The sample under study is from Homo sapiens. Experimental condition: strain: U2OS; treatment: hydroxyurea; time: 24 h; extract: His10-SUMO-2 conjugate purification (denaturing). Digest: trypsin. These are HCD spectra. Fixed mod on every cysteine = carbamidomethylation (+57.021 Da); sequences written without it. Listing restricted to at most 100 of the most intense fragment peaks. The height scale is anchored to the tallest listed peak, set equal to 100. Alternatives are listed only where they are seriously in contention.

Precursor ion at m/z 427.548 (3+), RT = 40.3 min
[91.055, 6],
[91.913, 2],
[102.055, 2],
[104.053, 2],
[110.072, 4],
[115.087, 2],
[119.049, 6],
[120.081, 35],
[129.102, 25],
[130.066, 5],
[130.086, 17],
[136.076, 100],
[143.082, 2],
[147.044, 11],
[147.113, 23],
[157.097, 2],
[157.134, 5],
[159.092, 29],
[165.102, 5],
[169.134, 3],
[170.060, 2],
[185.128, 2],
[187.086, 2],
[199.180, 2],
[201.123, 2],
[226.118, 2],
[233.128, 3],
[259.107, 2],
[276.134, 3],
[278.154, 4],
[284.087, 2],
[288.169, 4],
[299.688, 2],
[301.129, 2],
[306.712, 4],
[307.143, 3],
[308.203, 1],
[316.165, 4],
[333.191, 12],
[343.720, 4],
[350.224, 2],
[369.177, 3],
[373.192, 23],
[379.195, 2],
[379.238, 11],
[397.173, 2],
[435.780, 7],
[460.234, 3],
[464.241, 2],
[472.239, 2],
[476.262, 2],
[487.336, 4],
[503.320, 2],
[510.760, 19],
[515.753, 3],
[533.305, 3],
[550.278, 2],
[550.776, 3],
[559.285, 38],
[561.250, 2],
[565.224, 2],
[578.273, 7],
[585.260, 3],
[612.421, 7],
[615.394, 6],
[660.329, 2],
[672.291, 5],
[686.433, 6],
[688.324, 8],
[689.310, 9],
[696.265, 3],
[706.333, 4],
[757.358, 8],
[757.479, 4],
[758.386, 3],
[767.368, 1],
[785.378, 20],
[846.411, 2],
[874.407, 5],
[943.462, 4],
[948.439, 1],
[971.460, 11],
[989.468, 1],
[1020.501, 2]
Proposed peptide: YPTDRDSIWK 0.99
Modifications: none | Formula: C58H85N15O18 | Calculated monoisotopic mass: 1279.6197 Da | Intensity explained: 52% | Cleavages seen: 6 of 9 | From protein: Integrator complex subunit 4 (INTS4, Q96HW7) | Organism: Homo sapiens | Order not shown by the fragments: D4-D6, S7-I8
Fragment annotation: 129.10 (y1-H2O+); 130.09 (y1-NH3+); 136.08 (Imm-Y); 147.11 (y1+); 159.09 (Imm-W); 201.12 (internal-SI); 233.13 (a2+); 316.17 (y2-NH3+); 333.19 (y2+); 373.19 (y9+++); 460.23 (y7++); 510.76 (y8++); 533.31 (y4+); 550.28 (y9-H2O++); 550.78 (y9-NH3++); 559.29 (y9++); 585.26 (internal-PTDRD); 672.29 (internal-PTDRDS); 948.44 (b8+); 1020.50 (y8+)